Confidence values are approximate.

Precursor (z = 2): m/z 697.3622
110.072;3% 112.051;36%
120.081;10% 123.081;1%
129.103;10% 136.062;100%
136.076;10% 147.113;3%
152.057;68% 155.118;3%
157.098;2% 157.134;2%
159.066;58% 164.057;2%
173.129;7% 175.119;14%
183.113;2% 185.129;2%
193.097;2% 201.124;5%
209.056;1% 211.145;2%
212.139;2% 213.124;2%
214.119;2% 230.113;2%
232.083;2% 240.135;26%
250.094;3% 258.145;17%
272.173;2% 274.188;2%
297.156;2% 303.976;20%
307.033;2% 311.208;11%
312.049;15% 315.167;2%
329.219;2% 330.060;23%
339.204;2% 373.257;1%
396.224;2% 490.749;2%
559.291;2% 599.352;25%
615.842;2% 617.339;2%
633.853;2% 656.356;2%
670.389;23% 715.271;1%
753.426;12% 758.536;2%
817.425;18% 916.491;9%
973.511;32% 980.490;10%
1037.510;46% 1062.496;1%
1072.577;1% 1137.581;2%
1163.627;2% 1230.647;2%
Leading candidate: VGTVGYM[Oxidation]APEVVR
Probability: 0.99
Formula: C61H100N16O19S
Calculated mass: 1392.7071 Da
Cleavages seen: 10 of 12
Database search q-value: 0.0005
Species: Mus musculus
Measured neutral mass: 1392.710 Da
Order taken from the database: V1-G2, P9-E10
Interpreted peaks:
* 1037.510 = y9
* 973.511 = y9-CH4SO
* 240.135 = b3-H2O
* 599.352 = y5
* 670.389 = y6
* 817.425 = y7
* 258.145 = b3
* 175.119 = y1
* 753.426 = y7-CH4SO
* 136.076 = Y immonium
* 129.103 = a2
* 980.490 = y8
* 916.491 = y8-CH4SO
* 157.098 = b2
* 315.167 = int(GTVG)
* 339.204 = b4-H2O
* 1230.647 = y12-CH4SO
* 274.188 = y2
* 396.224 = b5-H2O
* 490.749 = y8^2
* 559.291 = b6-H2O
* 1072.577 = y10-CH4SO
* 373.257 = y3

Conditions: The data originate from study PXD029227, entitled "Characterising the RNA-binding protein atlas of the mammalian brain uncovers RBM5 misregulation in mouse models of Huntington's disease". The material is from Mus musculus. Sample conditions: material: brain hemisphere dissociated cells; genotype: wild type (R6/2 littermate); treatment: UV cross-linked (254 nm); extract: oligo(dT) pull-down of RNA-bound peptides; method: Q Exactive HF, C18 nanoLC, DDA. The digestion used trypsin. The spectra were recorded with HCD fragmentation.